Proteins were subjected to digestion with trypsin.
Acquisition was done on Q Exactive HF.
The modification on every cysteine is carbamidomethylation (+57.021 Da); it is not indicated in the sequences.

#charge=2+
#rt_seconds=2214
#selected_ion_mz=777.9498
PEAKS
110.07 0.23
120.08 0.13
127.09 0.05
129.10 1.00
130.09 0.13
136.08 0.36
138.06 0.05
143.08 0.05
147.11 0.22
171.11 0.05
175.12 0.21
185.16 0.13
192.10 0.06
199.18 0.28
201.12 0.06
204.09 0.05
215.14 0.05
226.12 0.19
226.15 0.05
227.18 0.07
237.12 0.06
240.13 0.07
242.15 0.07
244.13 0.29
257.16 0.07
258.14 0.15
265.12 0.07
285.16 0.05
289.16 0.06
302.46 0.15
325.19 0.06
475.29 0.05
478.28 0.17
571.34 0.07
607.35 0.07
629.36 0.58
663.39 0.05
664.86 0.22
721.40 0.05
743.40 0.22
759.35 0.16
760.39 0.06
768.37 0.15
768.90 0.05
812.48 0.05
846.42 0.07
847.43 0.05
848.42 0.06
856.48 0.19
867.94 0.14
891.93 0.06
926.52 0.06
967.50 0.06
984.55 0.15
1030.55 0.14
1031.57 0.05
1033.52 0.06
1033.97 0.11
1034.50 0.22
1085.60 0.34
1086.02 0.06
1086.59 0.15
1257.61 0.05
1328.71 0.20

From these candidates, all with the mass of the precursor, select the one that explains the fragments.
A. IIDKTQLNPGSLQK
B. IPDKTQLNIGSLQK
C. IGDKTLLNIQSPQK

A
Ion types: b and y; matched: 15 for A, 3 for B and 4 for C.

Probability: 0.99
Explained peaks:
129.10 → y1-18
629.36 → y6
1085.60 → y10
199.18 → a2
743.40 → y7
147.11 → y1
664.86 → y12^2
1328.71 → y12
856.48 → y8
258.14 → y2-17
984.55 → y9
130.09 → y1-17
571.34 → b5
607.35 → y11^2
227.18 → b2
257.16 → y2-18
967.50 → y9-17
926.52 → b8
812.48 → b7
721.40 → y13^2
475.29 → y4